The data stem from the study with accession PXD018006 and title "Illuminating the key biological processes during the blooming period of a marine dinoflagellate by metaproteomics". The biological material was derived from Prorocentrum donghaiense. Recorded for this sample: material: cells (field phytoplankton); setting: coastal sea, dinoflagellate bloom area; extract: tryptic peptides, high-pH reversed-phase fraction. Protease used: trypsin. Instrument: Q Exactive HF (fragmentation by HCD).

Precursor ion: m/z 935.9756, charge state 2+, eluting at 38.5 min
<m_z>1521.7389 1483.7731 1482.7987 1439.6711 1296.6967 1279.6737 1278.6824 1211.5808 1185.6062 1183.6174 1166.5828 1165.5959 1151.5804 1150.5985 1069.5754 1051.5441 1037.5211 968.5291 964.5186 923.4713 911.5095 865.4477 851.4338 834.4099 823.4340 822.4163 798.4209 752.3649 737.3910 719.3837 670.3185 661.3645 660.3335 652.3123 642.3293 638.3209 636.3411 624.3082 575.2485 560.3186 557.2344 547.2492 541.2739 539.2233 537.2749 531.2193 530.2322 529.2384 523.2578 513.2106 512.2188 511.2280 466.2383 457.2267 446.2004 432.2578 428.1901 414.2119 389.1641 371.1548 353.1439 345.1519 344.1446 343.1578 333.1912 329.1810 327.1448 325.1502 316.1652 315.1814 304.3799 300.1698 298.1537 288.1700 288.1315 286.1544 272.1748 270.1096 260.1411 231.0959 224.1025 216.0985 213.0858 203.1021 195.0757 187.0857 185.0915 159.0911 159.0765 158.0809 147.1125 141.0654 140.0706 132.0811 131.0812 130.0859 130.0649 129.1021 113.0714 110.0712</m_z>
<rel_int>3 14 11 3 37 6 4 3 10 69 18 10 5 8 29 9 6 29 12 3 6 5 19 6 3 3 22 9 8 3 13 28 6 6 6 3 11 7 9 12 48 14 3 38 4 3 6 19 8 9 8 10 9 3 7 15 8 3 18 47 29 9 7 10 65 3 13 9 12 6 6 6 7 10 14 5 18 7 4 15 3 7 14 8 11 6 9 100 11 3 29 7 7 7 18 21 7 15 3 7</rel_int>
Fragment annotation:
ion	m/z
immonium H	110.07
y1-H2O+	129.10
y1-NH3+	130.09
int. TG-CO	131.08
int. TG-H2O	141.07
y1+	147.11
int. TG	159.08
immonium W	159.09
a2+	203.10
b2-H2O+	213.09
int. NT	216.10
b2+	231.10
b3-H2O+	270.11
int. WI-CO	272.17
int. VW	286.15
int. TW	288.13
int. WI	300.17
y2-H2O+	315.18
y2-NH3+	316.17
int. GTW-H2O	327.14
int. INT	329.18
y2+	333.19
int. GTW	345.15
b4-H2O+	371.15
b4+	389.16
int. WIN	414.21
y3+	432.26
int. TGTW	446.20
int. HTQV	466.24
a5+	547.25
b5-H2O+	557.23
y4+	560.32
b5+	575.25
y5+	661.36
b6-H2O+	670.32
y6+	798.42
y7+	911.51
y8+	968.53
y9+	1069.58
y10-H2O+	1165.60
y10-NH3+	1166.58
y10+	1183.62
y11-H2O+	1278.68
y11-NH3+	1279.67
y11+	1296.70
b13+	1439.67
y12+	1482.80
b14-NH3+	1521.74
Rank 1: ETGTWINTGLHTQVWK (99%)
Formula: C85H127N23O25; Theoretical neutral mass: 1869.9373 Da; Bond coverage: 13 of 15; Order not shown by the fragments: E1-T2, G3-T4